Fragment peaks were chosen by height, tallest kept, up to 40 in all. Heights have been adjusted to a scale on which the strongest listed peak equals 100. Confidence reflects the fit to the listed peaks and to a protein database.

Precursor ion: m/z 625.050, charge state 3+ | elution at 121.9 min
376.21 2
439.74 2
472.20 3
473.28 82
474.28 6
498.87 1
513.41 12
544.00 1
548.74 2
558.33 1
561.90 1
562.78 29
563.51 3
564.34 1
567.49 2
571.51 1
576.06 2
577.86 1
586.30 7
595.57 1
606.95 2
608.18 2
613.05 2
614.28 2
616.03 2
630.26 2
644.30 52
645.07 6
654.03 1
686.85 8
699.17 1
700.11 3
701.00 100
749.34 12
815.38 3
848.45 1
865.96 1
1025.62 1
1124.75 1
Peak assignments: 376.21: y1 +K(tmt), 473.28: y2 +P, 586.30: y3 +I, 567.49: b3 +(tmt)-HSL, 439.74: b6++ +PTI, 513.41: b7++ +F, 562.78: b8++ +V, 644.30: b9++ +Y, 701.00: b10++ +I, 749.34: y4 or b11++, 474.28: y2 isotope
Rank 1: (tmt)-HSLPTIFVYIPK(tmt)
P(correct): 99%
Close rivals: none in contention
PTMs: a TMT 6/10/11-plex tag on the N-terminus and a TMT 6/10/11-plex tag on K12; Formula: C86[13C]8H147N17[15N]2O20; Monoisotopic mass: 1872.1279 Da; Cleavages seen: 7 of 11; Source protein: Uncharacterized protein (PAPYR_7266, A0ABQ8UIT2); Position in protein: 105-116

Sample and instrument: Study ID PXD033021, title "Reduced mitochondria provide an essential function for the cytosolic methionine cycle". Sample from Paratrimastix pyriformis. Conditions of this sample: material: cells; tmt channels: differential centrifugation subcellular fractions (LOPIT). Digestion was done with trypsin. MS2 spectra: CID, acquired on Orbitrap Fusion. MS2 resolution: low (0.5 m/z tolerance).